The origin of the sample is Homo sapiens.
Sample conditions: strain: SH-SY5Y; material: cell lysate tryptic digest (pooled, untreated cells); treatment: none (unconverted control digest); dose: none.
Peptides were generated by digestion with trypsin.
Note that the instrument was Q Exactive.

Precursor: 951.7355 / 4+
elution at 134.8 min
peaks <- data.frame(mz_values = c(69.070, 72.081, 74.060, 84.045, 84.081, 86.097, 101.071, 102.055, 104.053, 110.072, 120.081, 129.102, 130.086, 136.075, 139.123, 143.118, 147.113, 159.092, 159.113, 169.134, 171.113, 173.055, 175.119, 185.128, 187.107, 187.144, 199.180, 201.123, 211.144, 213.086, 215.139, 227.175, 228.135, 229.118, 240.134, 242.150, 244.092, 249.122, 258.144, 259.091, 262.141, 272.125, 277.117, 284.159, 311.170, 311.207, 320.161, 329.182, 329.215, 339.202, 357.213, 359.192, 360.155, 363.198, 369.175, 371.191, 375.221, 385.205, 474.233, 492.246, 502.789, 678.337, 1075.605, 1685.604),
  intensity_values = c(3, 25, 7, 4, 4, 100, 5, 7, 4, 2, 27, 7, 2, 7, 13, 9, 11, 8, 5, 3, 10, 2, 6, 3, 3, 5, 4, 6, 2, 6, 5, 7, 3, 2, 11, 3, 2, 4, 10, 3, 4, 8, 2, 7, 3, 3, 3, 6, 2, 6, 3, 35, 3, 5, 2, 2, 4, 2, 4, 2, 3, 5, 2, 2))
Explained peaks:
* 72.081 = imm V
* 74.060 = y1^2+
* 84.045 = imm E-H2O
* 84.081 = imm K-NH3
* 86.097 = imm L/I
* 102.055 = imm E
* 110.072 = imm H
* 120.081 = imm F
* 129.102 = y1-H2O
* 130.086 = y1-NH3
* 143.118 = a2
* 147.113 = y1
* 159.113 = int SV-CO
* 171.113 = b2
* 187.107 = int SV
* 187.144 = int TL-CO
* 199.180 = int LI-CO
* 201.123 = int IS
* 211.144 = int PL
* 213.086 = int PD
* 215.139 = int TL
* 227.175 = int LI
* 229.118 = int DL
* 240.134 = b3-H2O
* 244.092 = int EN
* 249.122 = int TF
* 258.144 = b3
* 262.141 = y2
* 272.125 = int GVD
* 277.117 = int FE
* 329.182 = int ASVA
* 339.202 = b4-H2O
* 357.213 = b4
* 359.192 = y3
* 385.205 = int GVDL
Suggested sequence: VASVASTLETTFETISTLSGVDLENGTC(+71.04)SHPLIPDK
Est. probability: 60%
Other candidates: anything else (40%)